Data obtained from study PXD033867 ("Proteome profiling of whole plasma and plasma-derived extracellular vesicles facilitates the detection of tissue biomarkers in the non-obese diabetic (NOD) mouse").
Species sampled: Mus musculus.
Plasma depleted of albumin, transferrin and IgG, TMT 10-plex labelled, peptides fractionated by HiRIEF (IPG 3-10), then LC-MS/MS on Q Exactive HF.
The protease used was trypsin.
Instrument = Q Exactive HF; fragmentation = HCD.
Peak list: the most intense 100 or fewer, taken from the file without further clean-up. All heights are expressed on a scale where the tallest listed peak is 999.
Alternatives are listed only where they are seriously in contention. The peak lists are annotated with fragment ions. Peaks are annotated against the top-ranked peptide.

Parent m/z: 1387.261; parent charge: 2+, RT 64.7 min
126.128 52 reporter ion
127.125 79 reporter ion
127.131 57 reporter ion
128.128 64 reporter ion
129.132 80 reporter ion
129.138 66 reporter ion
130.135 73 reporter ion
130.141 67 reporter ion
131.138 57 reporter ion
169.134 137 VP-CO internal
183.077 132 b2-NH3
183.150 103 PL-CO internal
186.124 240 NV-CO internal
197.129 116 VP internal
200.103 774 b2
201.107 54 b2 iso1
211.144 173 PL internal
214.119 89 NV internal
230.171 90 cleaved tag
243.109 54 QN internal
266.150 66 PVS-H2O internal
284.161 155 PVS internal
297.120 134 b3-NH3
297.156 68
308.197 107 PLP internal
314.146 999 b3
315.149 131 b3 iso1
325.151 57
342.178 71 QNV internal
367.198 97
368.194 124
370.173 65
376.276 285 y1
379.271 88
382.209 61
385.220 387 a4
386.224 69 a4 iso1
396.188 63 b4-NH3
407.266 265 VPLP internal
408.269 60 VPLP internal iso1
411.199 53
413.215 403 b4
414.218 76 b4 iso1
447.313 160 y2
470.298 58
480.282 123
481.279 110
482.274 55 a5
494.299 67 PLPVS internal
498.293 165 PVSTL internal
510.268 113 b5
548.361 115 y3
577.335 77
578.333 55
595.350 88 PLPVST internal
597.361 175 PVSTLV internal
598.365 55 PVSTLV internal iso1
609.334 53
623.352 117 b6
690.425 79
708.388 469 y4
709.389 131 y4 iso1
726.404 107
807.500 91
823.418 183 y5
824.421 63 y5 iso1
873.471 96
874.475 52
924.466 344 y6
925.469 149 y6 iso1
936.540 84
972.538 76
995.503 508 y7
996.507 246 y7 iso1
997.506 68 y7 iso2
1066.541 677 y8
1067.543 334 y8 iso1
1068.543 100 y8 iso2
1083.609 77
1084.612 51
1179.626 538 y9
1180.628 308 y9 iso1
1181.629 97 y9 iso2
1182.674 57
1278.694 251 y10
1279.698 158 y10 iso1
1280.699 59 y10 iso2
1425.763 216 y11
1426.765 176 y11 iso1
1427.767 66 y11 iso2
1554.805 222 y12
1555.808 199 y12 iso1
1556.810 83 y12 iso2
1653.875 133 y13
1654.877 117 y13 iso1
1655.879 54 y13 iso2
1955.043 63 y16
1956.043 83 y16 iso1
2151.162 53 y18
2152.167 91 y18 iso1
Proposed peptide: AQNVPLPVSTLVEFVIAATDC[+57.0215]TAK[+229.1629] (prob. 0.99)
Chemical formula: C121[13C]4H206N29[15N]O38S; Theoretical neutral mass: 2772.4935 Da; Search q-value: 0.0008; Protein match: Alpha-2-HS-glycoprotein (Ahsg, P29699); Species: Mus musculus; Measured neutral mass: 2772.507 Da; Order not shown by the fragments: A1-Q2, P7-V8, S9-L11